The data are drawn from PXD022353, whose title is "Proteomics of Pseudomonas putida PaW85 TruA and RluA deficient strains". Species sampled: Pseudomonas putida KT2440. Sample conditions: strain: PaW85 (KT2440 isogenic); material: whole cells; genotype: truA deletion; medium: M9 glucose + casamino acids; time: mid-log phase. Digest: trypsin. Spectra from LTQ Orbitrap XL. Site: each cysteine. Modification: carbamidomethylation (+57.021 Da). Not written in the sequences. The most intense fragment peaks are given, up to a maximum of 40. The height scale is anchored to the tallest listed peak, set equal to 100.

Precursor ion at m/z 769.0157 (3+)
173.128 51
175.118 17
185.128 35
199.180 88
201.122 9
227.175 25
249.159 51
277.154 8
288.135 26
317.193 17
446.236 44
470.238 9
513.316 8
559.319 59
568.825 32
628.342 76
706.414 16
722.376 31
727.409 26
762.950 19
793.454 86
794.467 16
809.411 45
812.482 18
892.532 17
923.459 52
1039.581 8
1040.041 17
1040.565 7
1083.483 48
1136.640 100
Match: TVTWIGDGFNMCNSYIEAAR
Posterior probability: 0.90
Formula: C100H149N27O32S2
Theoretical neutral mass: 2304.0303 Da
Precursor mass error: -2.2 ppm
Cleavages seen: 9 of 19
Protein: Ornithine carbamoyltransferase (argF, Q88NX4)
Protein's organism: Pseudomonas putida
Labelled peaks:
mz,ion
173.128,a2
175.118,y1
201.122,b2
317.193,y3
446.236,y4
470.238,b4-H2O
559.319,y5
722.376,y6
809.411,y7
923.459,y8
1083.483,y9